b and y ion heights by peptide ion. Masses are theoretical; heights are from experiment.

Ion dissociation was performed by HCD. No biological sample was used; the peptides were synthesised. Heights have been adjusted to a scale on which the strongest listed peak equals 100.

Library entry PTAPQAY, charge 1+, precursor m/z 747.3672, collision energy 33
182.081 -> 7 (y(1))
199.108 -> 2 (b(2))
270.145 -> 13 (b(3))
367.198 -> 4 (b(4))
381.177 -> 11 (y(3))
478.230 -> 100 (y(4))
495.256 -> 10 (b(5))
549.267 -> 21 (y(5))
566.293 -> 10 (b(6))

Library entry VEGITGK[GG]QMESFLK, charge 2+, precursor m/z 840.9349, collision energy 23
147.113 -> 13 (y(1))
229.118 -> 23 (b(2))
260.197 -> 8 (y(2))
286.140 -> 38 (b(3))
399.224 -> 34 (b(4))
400.219 -> 6 (b(7)(2+))
407.265 -> 7 (y(3))
494.297 -> 19 (y(4))
500.271 -> 16 (b(5))
557.293 -> 6 (b(6))
623.340 -> 6 (y(5))
637.806 -> 5 (b(11)(2+))
641.827 -> 29 (y(10)(2+))
698.369 -> 12 (y(11)(2+))
711.340 -> 11 (b(12)(2+))
726.879 -> 100 (y(12)(2+))
754.380 -> 17 (y(6))
767.882 -> 26 (b(13)(2+))
791.401 -> 30 (y(13)(2+))
799.431 -> 23 (b(7))
882.439 -> 25 (y(7))
927.489 -> 10 (b(8))
1058.530 -> 7 (b(9))
1124.577 -> 7 (y(8))
1181.598 -> 50 (y(9))
1187.573 -> 12 (b(10))
1282.646 -> 80 (y(10))
1421.673 -> 6 (b(12))
1452.751 -> 14 (y(12))
1534.757 -> 11 (b(13))

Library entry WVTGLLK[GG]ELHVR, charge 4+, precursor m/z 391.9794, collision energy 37
175.119 -> 40 (y(1))
206.127 -> 14 (y(3)(2+))
262.669 -> 8 (y(4)(2+))
274.187 -> 39 (y(2))
286.155 -> 6 (b(2))
327.190 -> 1 (y(5)(2+))
387.203 -> 1 (b(3))
411.246 -> 56 (y(3))
444.224 -> 5 (b(4))
448.259 -> 16 (y(6)(2+))
504.801 -> 7 (y(7)(2+))
524.330 -> 70 (y(4))
561.343 -> 3 (y(8)(2+))
653.373 -> 100 (y(5))
895.511 -> 23 (y(6))
1008.595 -> 7 (y(7))

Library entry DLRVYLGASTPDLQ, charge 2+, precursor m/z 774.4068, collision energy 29
147.076 -> 42 (y(1))
260.160 -> 27 (y(2))
375.187 -> 2 (y(3))
385.219 -> 5 (b(3))
444.751 -> 3 (b(8)(2+))
472.240 -> 100 (y(4))
484.288 -> 4 (b(4))
488.267 -> 1 (b(9)(2+))
538.790 -> 1 (b(10)(2+))
573.288 -> 10 (y(5))
644.830 -> 1 (b(12)(2+))
647.351 -> 9 (b(5))
660.320 -> 2 (y(6))
701.372 -> 2 (b(13)(2+))
760.435 -> 15 (b(6))
788.378 -> 3 (y(8))
817.457 -> 6 (b(7))
888.494 -> 23 (b(8))
901.463 -> 2 (y(9))
975.526 -> 12 (b(9))
1076.573 -> 61 (b(10))
1288.653 -> 20 (b(12))
1401.737 -> 7 (b(13))

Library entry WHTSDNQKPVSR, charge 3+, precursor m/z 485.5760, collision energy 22
229.640 -> 4 (y(4)(2+))
324.146 -> 36 (b(2))
414.738 -> 13 (y(7)(2+))
425.193 -> 2 (b(3))
458.272 -> 42 (y(4))
499.228 -> 4 (b(8)(2+))
515.767 -> 9 (y(9)(2+))
566.291 -> 100 (y(10)(2+))
586.367 -> 2 (y(5))
627.252 -> 4 (b(5))
634.821 -> 16 (y(11)(2+))
869.354 -> 7 (b(7))

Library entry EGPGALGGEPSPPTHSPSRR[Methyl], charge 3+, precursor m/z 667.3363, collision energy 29
189.135 -> 2 (y(1))
412.183 -> 7 (b(5))
524.786 -> 5 (y(9)(2+))
525.267 -> 7 (b(6))
582.288 -> 3 (b(7))
616.828 -> 43 (y(11)(2+))
681.350 -> 4 (y(12)(2+))
709.860 -> 20 (y(13)(2+))
738.371 -> 100 (y(14)(2+))
794.913 -> 60 (y(15)(2+))
830.432 -> 10 (y(16)(2+))
858.942 -> 9 (y(17)(2+))
907.469 -> 3 (y(18)(2+))
935.980 -> 11 (y(19)(2+))

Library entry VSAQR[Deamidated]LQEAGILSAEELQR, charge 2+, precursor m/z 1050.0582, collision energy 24
175.119 -> 17 (y(1))
187.108 -> 1 (b(2))
303.178 -> 14 (y(2))
386.203 -> 15 (b(4))
416.262 -> 16 (y(3))
543.289 -> 16 (b(5))
545.304 -> 18 (y(4))
656.373 -> 17 (b(6))
674.347 -> 25 (y(5))
722.376 -> 1 (y(13)(2+))
745.384 -> 28 (y(6))
784.431 -> 16 (b(7))
832.416 -> 76 (y(7))
857.460 -> 6 (y(15)(2+))
913.474 -> 23 (b(8))
921.489 -> 12 (y(16)(2+))
945.500 -> 85 (y(8))
957.008 -> 11 (y(17)(2+))
984.511 -> 31 (b(9))
1000.524 -> 4 (y(18)(2+))
1041.532 -> 100 (b(10))
1058.584 -> 15 (y(9))
1115.605 -> 87 (y(10))
1154.616 -> 35 (b(11))
1186.643 -> 60 (y(11))
1267.700 -> 24 (b(12))
1315.685 -> 44 (y(12))
1354.733 -> 4 (b(13))
1425.770 -> 5 (b(14))
1443.744 -> 48 (y(13))
1554.812 -> 5 (b(15))
1556.828 -> 30 (y(14))
1713.913 -> 4 (y(15))
1924.997 -> 2 (b(18))

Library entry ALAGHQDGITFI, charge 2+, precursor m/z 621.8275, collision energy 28
132.102 -> 21 (y(1))
185.128 -> 15 (b(2))
256.166 -> 2 (b(3))
279.170 -> 100 (y(2))
375.680 -> 2 (b(8)(2+))
380.218 -> 12 (y(3))
432.222 -> 4 (b(9)(2+))
450.246 -> 12 (b(5))
482.746 -> 23 (b(10)(2+))
556.280 -> 5 (b(11)(2+))
578.305 -> 15 (b(6))
693.331 -> 14 (b(7))
750.353 -> 35 (b(8))
863.437 -> 86 (b(9))
930.468 -> 1 (y(8))
964.485 -> 75 (b(10))
987.489 -> 2 (y(9))
1058.526 -> 7 (y(10))
1111.553 -> 19 (b(11))

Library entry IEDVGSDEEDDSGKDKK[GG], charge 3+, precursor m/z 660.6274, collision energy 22
243.134 -> 28 (b(2))
261.156 -> 1 (y(1))
358.161 -> 15 (b(3))
457.229 -> 7 (b(4))
514.251 -> 1 (b(5))
632.786 -> 2 (y(10)(2+))
690.300 -> 4 (y(11)(2+))
733.816 -> 9 (y(12)(2+))
762.326 -> 62 (y(13)(2+))
776.426 -> 1 (y(6))
811.861 -> 18 (y(14)(2+))
860.363 -> 3 (b(16)(2+))
869.374 -> 100 (y(15)(2+))
933.895 -> 23 (y(16)(2+))

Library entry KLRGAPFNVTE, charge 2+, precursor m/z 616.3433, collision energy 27
148.060 -> 13 (y(1))
249.108 -> 47 (y(2))
348.177 -> 4 (y(3))
385.737 -> 2 (b(7)(2+))
398.287 -> 3 (b(3))
442.759 -> 46 (b(8)(2+))
462.219 -> 2 (y(4))
492.293 -> 100 (b(9)(2+))
526.346 -> 12 (b(5))
542.817 -> 55 (b(10)(2+))
623.399 -> 1 (b(6))
706.341 -> 6 (y(6))
770.467 -> 9 (b(7))
884.510 -> 20 (b(8))
983.578 -> 24 (b(9))

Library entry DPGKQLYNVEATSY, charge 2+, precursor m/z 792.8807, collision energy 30
182.081 -> 51 (y(1))
213.087 -> 13 (b(2))
269.113 -> 100 (y(2))
270.108 -> 11 (b(3))
370.161 -> 22 (y(3))
398.203 -> 9 (b(4))
441.198 -> 7 (y(4))
458.730 -> 25 (b(8)(2+))
508.264 -> 30 (b(9)(2+))
526.262 -> 12 (b(5))
570.241 -> 4 (y(5))
572.785 -> 39 (b(10)(2+))
608.304 -> 21 (b(11)(2+))
639.346 -> 27 (b(6))
658.828 -> 6 (b(12)(2+))
802.409 -> 25 (b(7))
916.452 -> 32 (b(8))
1015.521 -> 30 (b(9))
1144.563 -> 15 (b(10))
1215.600 -> 16 (b(11))
1316.648 -> 10 (b(12))

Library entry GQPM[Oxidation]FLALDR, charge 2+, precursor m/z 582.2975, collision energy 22
186.087 -> 12 (b(2))
474.267 -> 2 (y(4))
489.758 -> 100 (y(8)(2+))
587.351 -> 1 (y(5))
734.420 -> 2 (y(6))
978.508 -> 23 (y(8))